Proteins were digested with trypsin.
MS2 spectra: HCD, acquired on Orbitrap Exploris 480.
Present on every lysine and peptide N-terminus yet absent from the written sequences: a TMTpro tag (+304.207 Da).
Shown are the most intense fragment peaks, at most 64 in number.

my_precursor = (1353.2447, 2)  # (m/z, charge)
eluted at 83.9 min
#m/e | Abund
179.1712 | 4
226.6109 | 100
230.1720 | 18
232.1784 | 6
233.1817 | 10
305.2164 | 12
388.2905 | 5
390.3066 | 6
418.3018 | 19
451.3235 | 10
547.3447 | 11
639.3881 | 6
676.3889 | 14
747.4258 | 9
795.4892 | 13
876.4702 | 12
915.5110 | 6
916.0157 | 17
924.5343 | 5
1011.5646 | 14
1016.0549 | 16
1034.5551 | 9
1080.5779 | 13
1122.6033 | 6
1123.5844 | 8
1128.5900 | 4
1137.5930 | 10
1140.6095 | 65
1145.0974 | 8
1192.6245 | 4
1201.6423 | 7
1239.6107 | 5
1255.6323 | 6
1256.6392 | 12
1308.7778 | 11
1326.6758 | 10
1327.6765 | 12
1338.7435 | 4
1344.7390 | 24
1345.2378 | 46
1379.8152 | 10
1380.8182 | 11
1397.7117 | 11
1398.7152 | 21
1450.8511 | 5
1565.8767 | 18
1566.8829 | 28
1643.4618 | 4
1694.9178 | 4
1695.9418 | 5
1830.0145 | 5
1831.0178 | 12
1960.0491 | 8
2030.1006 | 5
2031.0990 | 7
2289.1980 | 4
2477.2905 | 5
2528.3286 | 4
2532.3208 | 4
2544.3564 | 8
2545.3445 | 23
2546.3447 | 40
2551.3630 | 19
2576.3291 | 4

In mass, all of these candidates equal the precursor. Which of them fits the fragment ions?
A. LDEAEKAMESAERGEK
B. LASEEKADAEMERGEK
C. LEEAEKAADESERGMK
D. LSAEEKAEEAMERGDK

C, peptide LEEAEKAADESERGMK. b and y ions matched to peaks: 3 for A, 2 for B, 22 for C and 3 for D.

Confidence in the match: near certain
Fragment annotation: 451.32 = y(1) | 639.39 = y(3) | 795.49 = y(4) | 924.53 = y(5) | 1011.56 = y(6) | 1140.61 = y(7) | 1255.63 = y(8) | 1326.68 = y(9) | 1397.71 = y(10) | 1830.01 = y(11) | 915.51 = y(11)^2 | 2030.10 = y(13) | 418.30 = b(1) | 547.34 = b(2) | 676.39 = b(3) | 747.43 = b(4) | 876.47 = b(5) | 1308.78 = b(6) | 1379.82 = b(7) | 1450.85 = b(8) | 1565.88 = b(9) | 1694.92 = b(10) | 1122.60 = y(7)-H2O | 1123.58 = y(7)-NH3 | 390.31 = a(1) | 1344.74 = p-NH3^2 | 305.22 = whole tag | 1327.68 = y(9)+i | 1345.24 = p-NH3^2+i | 1380.82 = b(7)+i | 1566.88 = b(9)+i | 2031.10 = y(13)+i